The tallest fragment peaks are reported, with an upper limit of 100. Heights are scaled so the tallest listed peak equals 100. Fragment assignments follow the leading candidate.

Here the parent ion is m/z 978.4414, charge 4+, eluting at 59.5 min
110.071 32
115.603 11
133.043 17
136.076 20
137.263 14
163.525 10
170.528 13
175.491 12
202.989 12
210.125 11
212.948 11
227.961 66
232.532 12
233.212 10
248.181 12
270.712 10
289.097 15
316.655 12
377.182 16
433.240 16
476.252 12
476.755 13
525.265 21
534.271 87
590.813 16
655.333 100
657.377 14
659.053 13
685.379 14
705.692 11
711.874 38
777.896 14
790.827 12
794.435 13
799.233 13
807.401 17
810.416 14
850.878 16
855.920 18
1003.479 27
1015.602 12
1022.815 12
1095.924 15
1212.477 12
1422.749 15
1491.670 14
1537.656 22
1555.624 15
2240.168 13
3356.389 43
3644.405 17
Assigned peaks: 685.379 y5; 1003.479 y8 +SC(+57.02)A; 1537.656 y13; 657.377 b5; 794.435 b6 +H; 433.240 b7++ +A; 476.755 b8++ +S; 534.271 b9++ +D; 590.813 b10++ +I; 655.333 b11++ +E; 1422.749 b12 +L; 711.874 b12++; 855.920 b14++ +C(+57.02)Q; 525.265 b9-H2O++; 289.097 int(C(+57.02)Q); 377.182 int(GYVG); 110.071 imm(H); 133.043 imm(C(cam)); 136.076 imm(Y)
Best candidate: (+229.16)-TPGATHASDIELC(+57.02)QC(+57.02)PSGYVGTSC(+57.02)ESC(+57.02)APLHYR
Reliability: 0.90
Not ruled out: none found
PTMs: a TMT 6/10/11-plex tag on the N-terminus, carbamidomethylation on C13, carbamidomethylation on C15, carbamidomethylation on C24 and carbamidomethylation on C27
Elemental formula: C160[13C]4H253N46[15N]O56S4
Monoisotopic mass: 3909.7382 Da
Precursor mass error: -0.4 ppm
Backbone bonds with an ion: 12 of 32
Taxon: Drosophila melanogaster

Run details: The sample is from Drosophila melanogaster. Sample conditions: material: embryos; time: 18-24 h after egg laying; extract: anti-HA immunoprecipitation; mixed conditions: BRWD3-HA IP and Oregon-R control IP, 3 replicates each. The digest was prepared with trypsin. MS/MS on Orbitrap Fusion, fragmentation by HCD.